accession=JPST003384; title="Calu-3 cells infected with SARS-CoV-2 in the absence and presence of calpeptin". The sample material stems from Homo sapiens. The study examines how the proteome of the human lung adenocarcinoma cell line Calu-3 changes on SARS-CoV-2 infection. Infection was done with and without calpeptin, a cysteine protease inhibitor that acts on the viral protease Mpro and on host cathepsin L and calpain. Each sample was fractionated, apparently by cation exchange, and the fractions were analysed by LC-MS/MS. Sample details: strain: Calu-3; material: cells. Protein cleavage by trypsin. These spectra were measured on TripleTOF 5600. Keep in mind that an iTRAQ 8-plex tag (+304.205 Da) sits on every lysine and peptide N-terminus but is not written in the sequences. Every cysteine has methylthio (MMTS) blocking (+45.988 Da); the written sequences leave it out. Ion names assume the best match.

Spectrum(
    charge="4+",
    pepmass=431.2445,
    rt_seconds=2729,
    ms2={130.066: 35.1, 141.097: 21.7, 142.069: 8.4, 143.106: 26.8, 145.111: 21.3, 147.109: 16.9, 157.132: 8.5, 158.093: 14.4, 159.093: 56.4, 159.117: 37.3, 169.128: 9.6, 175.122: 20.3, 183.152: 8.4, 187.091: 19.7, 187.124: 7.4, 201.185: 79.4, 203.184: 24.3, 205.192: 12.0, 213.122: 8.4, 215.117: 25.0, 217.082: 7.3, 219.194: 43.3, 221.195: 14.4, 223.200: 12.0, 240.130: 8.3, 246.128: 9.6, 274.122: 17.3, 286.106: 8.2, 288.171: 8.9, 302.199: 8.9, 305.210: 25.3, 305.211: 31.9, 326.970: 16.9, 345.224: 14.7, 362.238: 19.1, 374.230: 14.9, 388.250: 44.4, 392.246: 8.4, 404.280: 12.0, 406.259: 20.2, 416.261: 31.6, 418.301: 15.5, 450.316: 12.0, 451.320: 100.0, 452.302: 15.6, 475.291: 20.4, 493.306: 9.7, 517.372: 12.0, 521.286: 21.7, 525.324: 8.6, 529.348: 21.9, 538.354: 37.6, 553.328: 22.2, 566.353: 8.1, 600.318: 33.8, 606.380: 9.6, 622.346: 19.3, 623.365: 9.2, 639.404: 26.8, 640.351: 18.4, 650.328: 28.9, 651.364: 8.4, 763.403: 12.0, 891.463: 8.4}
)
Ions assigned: {"451.32": "y(1)", "538.35": "y(2)", "639.40": "y(3)", "406.26": "b(1)", "553.33": "b(2)", "640.35": "b(3)", "622.35": "b(3)-H2O", "525.32": "a(2)", "159.09": "imm W", "305.21": "cleaved tag"}
First choice: TFSWASVTSK
Reliability: 90%
Modifications: only the fixed ones
Precursor error: -7.0 ppm
Share of listed intensity explained: 26%
Backbone bonds with an ion: 6 of 9
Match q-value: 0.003
From protein: Ras GTPase-activating protein-binding protein 1 (G3BP1, Q13283)
Organism: Homo sapiens
Neutral mass: 1720.949 Da